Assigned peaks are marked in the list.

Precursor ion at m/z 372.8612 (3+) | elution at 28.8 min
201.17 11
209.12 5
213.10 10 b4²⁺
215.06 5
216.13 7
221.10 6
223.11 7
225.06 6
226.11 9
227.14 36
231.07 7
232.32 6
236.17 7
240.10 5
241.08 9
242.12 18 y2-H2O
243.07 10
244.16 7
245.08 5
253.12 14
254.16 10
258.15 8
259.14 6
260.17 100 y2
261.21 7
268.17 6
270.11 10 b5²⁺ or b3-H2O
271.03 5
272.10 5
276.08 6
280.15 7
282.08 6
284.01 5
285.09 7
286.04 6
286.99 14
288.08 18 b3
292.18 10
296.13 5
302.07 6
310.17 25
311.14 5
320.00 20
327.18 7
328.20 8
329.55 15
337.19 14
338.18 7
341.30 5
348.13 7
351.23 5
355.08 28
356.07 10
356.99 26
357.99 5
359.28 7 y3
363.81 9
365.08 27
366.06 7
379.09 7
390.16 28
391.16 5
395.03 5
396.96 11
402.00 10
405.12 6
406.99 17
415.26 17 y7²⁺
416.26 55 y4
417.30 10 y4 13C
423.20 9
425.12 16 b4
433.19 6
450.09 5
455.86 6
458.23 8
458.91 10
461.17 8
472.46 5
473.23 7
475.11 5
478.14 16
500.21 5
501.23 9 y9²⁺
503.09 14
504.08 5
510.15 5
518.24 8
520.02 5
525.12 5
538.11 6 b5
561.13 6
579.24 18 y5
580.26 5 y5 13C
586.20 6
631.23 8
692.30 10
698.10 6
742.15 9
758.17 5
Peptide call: DGDHIYGVIK
ID confidence: 0.99
Other contenders: n/a
Mods: none | Chemical formula: C50H77N13O16 | Intensity explained: 28% | Bonds covered: 7 of 9 | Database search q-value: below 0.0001 | Residues the ladder does not order: G2-D3, I9-K10

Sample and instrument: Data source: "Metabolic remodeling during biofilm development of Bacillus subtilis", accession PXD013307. The sample was taken from Bacillus subtilis subsp. subtilis NCIB 3610 = ATCC 6051 = DSM 10. Experimental condition: strain: NCIB 3610; material: pellicle biofilm cells; time: 28 h. Digestion protease: trypsin. MS2 fragmentation method: HCD. The fragment scans are low resolution (about ±0.5 m/z).